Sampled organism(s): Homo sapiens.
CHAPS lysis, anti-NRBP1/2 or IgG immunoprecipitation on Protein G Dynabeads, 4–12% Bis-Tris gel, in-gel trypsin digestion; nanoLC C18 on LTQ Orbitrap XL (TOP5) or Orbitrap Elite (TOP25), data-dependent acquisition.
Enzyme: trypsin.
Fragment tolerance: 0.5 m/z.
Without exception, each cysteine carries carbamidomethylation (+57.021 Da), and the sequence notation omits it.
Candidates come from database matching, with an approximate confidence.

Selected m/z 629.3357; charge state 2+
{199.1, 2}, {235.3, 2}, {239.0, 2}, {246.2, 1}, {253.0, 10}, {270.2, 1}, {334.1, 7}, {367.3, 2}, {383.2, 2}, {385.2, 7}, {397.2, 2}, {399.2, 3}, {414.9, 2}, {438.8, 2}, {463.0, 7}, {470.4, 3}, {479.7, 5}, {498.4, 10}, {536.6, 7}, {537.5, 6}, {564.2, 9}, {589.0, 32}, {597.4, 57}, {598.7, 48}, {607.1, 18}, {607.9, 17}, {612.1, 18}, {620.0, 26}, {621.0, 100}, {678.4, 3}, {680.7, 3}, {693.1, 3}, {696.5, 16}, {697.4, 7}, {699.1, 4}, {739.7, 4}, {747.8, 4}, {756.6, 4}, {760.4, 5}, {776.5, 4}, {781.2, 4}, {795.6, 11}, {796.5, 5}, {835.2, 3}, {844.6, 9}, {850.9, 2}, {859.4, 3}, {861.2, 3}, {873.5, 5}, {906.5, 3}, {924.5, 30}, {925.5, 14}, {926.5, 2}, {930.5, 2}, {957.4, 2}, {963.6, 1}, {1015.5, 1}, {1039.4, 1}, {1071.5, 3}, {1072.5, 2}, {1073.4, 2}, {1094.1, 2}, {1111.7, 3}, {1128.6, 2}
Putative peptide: WM[Oxidation]EVVVITHK
Confidence in the match: 99%
Molecular formula: C58H92N14O15S | Calculated mass: 1256.6587 Da | Cleavages seen: 7 of 9 | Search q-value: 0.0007 | Source protein: Transformation/transcription domain-associated protein (TRRAP, Q9Y4A5) | Protein positions: 1474-1483 | Taxon: Homo sapiens
Assigned peaks: y3 +THK 385.2 | y4 +I 498.4 | y5 +V 597.4 | y6 +V 696.5 | y7 +V 795.6 | y8 +E 924.5 | b2 +WM[Oxidation] 334.1 | b6 760.4 | b7 +I 873.5 | b9 +TH 1111.7 | y6-H2O 678.4 | y8-H2O 906.5 | parent-H2O²⁺ 620.0 | y6 isotope 697.4 | y7 isotope 796.5 | y8 isotope 925.5